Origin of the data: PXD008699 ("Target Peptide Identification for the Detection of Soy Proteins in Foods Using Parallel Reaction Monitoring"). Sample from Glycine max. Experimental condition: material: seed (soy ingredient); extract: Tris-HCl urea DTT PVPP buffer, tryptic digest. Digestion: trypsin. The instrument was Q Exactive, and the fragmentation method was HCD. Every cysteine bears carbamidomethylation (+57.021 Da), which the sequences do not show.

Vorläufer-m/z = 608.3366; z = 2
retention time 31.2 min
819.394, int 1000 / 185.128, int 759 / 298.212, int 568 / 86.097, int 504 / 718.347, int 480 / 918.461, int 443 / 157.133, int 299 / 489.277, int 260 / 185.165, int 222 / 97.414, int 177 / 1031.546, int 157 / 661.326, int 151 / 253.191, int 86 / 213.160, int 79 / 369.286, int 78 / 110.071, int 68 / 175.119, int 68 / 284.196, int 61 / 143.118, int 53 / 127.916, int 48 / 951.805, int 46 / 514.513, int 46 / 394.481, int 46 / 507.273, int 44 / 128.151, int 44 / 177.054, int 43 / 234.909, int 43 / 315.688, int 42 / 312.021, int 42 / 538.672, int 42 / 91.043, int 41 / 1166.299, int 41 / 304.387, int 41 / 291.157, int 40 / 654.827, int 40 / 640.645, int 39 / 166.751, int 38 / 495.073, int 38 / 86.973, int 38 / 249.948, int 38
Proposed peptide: IALVTGGDSGIGR, probability 99%
Modifications: none; Elemental formula: C51H90N16O18; Calculated monoisotopic mass: 1214.6619 Da; Backbone bonds with an ion: 7 of 12; Precursor neutral mass: 1214.659 Da; Order not shown by the fragments: I1-A2, G7-D8, S9-G12
Annotated peaks:
819.394, int 1000 [y9+] / 185.128, int 759 [b2+] / 298.212, int 568 [b3+] / 86.097, int 504 [Imm-L/I] / 718.347, int 480 [y8+] / 918.461, int 443 [y10+] / 157.133, int 299 [a2+] / 489.277, int 260 [y5+] / 185.165, int 222 [internal LV-CO] / 97.414, int 177 [?] / 1031.546, int 157 [y11+] / 661.326, int 151 [y7+] / 253.191, int 86 [?] / 213.160, int 79 [internal LV] / 369.286, int 78 [?] / 110.071, int 68 [?] / 175.119, int 68 [y1+] / 284.196, int 61 [internal ALV] / 143.118, int 53 [?] / 127.916, int 48 [?] / 951.805, int 46 [?] / 514.513, int 46 [?] / 394.481, int 46 [?] / 507.273, int 44 [y11-H2O++] / 128.151, int 44 [?] / 177.054, int 43 [?] / 234.909, int 43 [?] / 315.688, int 42 [?] / 312.021, int 42 [?] / 538.672, int 42 [?] / 91.043, int 41 [?] / 1166.299, int 41 [?] / 304.387, int 41 [?] / 291.157, int 40 [?] / 654.827, int 40 [?] / 640.645, int 39 [?] / 166.751, int 38 [?] / 495.073, int 38 [?] / 86.973, int 38 [?] / 249.948, int 38 [?]